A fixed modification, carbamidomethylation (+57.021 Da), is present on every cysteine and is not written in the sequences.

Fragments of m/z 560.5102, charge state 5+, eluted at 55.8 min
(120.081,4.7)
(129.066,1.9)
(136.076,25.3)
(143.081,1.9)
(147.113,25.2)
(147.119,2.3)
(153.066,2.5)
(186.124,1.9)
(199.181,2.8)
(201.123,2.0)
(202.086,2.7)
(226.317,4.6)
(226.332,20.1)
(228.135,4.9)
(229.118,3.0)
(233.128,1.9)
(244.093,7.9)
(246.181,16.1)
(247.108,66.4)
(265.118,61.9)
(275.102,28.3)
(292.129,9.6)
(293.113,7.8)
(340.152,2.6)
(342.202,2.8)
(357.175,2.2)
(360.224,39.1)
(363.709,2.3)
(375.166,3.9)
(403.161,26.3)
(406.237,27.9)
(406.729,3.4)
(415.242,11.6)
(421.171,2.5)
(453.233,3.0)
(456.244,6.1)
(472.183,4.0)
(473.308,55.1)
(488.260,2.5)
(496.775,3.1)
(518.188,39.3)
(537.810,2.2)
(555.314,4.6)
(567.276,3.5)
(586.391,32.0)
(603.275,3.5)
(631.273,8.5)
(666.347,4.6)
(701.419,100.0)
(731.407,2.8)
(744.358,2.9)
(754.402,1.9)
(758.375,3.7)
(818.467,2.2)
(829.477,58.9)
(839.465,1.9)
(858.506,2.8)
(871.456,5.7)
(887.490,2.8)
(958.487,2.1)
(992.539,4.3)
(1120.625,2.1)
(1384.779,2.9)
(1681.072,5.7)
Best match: ILRPGGCLFLKEPVETTGVNNDKIK
Conf.: weak, 60%
Next best: anything else [weak, 40%]
Fragment annotation:
ion	m/z
y1	147.113
y6	731.407
y8	887.490
b7	754.402
b12	1384.779
y7-18(2+)	406.729
b10-18(2+)	555.314
a2	199.181
F immonium	120.081

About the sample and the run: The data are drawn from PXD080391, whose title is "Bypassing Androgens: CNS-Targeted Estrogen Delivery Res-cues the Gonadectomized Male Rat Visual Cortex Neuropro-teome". organism=Rattus norvegicus. Cleavage enzyme: trypsin. MS used: Orbitrap Exploris 480.